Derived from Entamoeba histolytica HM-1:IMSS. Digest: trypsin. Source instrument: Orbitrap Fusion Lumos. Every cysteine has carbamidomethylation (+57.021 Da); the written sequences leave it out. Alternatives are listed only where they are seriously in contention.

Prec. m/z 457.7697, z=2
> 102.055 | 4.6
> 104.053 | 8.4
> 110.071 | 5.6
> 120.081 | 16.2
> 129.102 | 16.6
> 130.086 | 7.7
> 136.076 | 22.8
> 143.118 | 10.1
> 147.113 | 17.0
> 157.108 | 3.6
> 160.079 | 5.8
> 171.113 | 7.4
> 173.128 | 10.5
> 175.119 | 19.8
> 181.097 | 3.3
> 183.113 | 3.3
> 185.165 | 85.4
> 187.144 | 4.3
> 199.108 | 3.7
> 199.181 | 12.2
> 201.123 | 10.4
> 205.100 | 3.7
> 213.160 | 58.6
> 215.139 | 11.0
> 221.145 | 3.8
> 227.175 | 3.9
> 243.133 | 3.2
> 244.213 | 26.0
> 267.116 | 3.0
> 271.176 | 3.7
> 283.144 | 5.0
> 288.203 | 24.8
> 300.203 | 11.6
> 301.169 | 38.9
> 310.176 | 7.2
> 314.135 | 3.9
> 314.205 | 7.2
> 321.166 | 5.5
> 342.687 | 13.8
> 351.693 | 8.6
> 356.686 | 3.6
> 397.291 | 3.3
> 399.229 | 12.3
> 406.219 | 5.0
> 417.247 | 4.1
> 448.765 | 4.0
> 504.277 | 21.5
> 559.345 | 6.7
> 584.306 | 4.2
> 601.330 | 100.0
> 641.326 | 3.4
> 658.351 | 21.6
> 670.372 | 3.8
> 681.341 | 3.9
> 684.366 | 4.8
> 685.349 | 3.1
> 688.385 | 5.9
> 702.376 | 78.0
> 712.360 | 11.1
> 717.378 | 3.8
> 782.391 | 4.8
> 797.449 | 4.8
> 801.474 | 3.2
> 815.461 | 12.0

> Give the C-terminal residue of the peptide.
Arginine (R).

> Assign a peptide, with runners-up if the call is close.
  VLTPSEIR [0.99]

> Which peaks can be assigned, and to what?
175.119: y1; 288.203: y2; 417.247: y3; 504.277: y4; 601.330: y5; 301.169: y5++; 702.376: y6; 351.693: y6++; 815.461: y7; 213.160: b2; 314.205: b3; 157.108: y1-H2O; 271.176: y2-NH3; 584.306: y5-NH3; 684.366: y6-H2O; 685.349: y6-NH3; 342.687: y6-H2O++; 797.449: y7-H2O; 185.165: a2; 448.765: precursor-H2O++; 171.113: int. TP-CO; 181.097: int. TP-H2O; 187.144: int. LT-CO; 199.108: int. TP; 215.139: int. LT; 243.133: int. EI; 314.135: int. PSE; 102.055: immonium E

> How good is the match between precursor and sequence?
By calculation the m/z is 457.7689, which means an error of +1.7 ppm.

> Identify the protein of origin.
Proteasome subunit alpha type (EHI_052140, C4M854), residues 222 to 229.